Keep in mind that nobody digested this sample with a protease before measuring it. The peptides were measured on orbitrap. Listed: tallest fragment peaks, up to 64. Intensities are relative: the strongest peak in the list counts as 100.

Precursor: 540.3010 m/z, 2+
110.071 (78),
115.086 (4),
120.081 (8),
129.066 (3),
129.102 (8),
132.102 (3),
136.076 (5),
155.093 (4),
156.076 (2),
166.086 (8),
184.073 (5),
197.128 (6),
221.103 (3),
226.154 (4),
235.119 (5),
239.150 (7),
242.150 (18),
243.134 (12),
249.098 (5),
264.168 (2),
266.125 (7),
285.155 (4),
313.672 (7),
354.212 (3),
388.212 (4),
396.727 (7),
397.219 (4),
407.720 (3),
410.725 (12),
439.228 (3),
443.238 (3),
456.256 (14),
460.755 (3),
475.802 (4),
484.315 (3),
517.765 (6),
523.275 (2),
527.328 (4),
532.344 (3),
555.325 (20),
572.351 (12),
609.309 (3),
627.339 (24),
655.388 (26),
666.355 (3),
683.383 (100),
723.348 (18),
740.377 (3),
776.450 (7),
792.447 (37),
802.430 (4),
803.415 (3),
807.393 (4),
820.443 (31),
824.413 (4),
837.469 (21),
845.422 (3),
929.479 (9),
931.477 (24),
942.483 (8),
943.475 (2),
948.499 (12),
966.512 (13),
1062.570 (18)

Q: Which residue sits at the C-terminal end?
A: Leucine or isoleucine, i.e. L/I.

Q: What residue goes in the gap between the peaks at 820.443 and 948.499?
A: Here the gap is 128.056, a match for glutamine (Q) with its residue mass of 128.059.

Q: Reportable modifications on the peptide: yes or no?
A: No.

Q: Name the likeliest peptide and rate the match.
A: VRAEVQHQL [near certain]

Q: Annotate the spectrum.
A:
ion	m/z
y1	132.102
y3	397.219
b4	456.256
b5	555.325
b6	683.383
b7	820.443
b7++	410.725
b8	948.499
y2-H2O	242.150
y2-NH3	243.134
y7-NH3	807.393
b2-NH3	239.150
b4-NH3	439.228
b6-NH3	666.355
b7-H2O	802.430
b7-NH3	803.415
b8-NH3	931.477
a5	527.328
a6	655.388
a7	792.447
internal QH	266.125
imm(H)	110.071

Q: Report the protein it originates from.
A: Enhancer of mRNA-decapping protein 4 (EDC4, Q6P2E9), residues 1196 to 1204.

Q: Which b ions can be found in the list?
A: b4, b5, b6, b7 and b8.

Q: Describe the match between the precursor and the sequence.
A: m/z calculated: 540.3014. Resulting error: -0.8 ppm.